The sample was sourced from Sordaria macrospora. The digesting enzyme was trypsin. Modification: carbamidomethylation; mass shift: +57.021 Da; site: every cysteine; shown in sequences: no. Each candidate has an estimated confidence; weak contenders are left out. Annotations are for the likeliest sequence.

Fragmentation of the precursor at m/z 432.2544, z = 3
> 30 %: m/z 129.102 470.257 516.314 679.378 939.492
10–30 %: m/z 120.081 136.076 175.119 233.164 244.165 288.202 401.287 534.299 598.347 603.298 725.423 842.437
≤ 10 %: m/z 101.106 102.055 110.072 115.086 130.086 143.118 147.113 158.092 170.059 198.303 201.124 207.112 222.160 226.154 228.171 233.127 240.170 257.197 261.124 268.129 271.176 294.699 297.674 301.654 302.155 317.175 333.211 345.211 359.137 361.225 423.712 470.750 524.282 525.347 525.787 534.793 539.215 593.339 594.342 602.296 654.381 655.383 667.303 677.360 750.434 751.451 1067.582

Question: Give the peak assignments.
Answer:
* 175.119 = y1
* 288.202 = y2
* 401.287 = y3
* 516.314 = y4
* 679.378 = y5
* 842.437 = y6
* 939.492 = y7
* 1067.582 = y8
* 534.299 = y8(2+)
* 598.347 = y9(2+)
* 228.171 = b2
* 158.092 = y1-NH3
* 271.176 = y2-NH3
* 525.787 = y8-NH3(2+)
* 226.154 = int KP
* 233.127 = int PY-CO
* 257.197 = int KK
* 261.124 = int PY
* 539.215 = int PYYD
* 101.106 = imm. K
* 136.076 = imm. Y

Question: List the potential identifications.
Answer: VKKPYYDIIR
Chance of being right: 99%